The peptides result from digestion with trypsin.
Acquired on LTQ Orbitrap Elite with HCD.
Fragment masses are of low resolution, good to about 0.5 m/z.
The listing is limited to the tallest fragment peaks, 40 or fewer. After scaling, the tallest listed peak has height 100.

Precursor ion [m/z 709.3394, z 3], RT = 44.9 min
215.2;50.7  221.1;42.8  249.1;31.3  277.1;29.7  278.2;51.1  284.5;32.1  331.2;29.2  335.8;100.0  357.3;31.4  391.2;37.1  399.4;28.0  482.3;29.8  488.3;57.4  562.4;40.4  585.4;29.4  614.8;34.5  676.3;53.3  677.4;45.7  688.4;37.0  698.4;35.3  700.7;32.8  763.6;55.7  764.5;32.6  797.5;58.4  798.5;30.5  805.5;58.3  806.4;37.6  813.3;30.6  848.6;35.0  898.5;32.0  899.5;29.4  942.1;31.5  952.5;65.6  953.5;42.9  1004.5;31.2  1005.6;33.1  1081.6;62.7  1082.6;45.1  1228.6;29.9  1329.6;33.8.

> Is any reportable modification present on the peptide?
Yes, it carries oxidation on M11.

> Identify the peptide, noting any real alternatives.
MNKNPIVTFEM(ox)ENGNIMK, 99%

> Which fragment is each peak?
y2 = 278.2 | y3 = 391.2 | b7^2+ = 399.4 | b4 = 488.3 | y5 = 562.4 | b5 = 585.4 | y10^2+ = 614.8 | y6 = 676.3 | b6 = 698.4 | b7 = 797.5 | b7 13C = 798.5 | y7 = 805.5 | y7 13C = 806.4 | b8 = 898.5 | y8 = 952.5 | y8 13C = 953.5 | y9 = 1081.6 | y9 13C = 1082.6 | y10 = 1228.6 | y11 = 1329.6

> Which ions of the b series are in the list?
b4, b5, b6, b7 and b8.